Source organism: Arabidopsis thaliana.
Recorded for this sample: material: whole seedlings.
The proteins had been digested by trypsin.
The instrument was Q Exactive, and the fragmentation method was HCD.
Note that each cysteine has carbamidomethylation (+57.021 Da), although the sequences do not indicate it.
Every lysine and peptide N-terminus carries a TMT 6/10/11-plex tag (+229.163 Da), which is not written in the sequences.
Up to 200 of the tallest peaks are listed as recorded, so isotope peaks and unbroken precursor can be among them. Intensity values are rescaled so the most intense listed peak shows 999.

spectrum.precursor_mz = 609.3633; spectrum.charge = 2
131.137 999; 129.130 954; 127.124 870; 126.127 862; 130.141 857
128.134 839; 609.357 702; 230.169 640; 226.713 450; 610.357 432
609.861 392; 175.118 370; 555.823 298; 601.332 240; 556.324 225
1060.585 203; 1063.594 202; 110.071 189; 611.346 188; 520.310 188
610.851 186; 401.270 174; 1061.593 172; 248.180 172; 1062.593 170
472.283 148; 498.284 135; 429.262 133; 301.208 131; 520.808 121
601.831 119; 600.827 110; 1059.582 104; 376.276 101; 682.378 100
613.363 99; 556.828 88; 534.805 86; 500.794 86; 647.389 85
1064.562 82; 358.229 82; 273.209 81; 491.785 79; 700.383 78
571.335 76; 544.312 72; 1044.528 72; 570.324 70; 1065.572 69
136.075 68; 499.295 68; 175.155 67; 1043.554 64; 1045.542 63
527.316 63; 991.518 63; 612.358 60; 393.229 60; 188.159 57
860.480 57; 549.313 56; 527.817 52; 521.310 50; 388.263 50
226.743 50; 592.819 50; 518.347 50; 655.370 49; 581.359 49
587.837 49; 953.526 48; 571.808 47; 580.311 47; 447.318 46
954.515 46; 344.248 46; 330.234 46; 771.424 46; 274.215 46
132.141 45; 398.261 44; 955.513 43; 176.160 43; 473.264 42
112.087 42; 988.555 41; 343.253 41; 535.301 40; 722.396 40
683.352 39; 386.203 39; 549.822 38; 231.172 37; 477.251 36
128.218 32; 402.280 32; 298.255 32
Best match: QNVEAAK
Reliability: 90%
Modified residues: only the fixed ones | Molecular formula: C47[13C]8H94N12[15N]2O16 | Explained intensity: 45% | Species: Arabidopsis thaliana
Assignments: 126.127 reporter ion, 127.124 reporter ion, 128.134 reporter ion, 129.130 reporter ion, 130.141 reporter ion, 131.137 reporter ion, 132.141 reporter ion 13C, 230.169 intact tag, 231.172 intact tag 13C, 330.234 a1+, 358.229 b1+, 376.276 y1+, 447.318 y2+, 472.283 b2+, 518.347 y3+, 571.335 b3+, 647.389 y4+, 682.378 b4-H2O+, 683.352 b4-NH3+, 700.383 b4+, 771.424 b5+, 860.480 y6+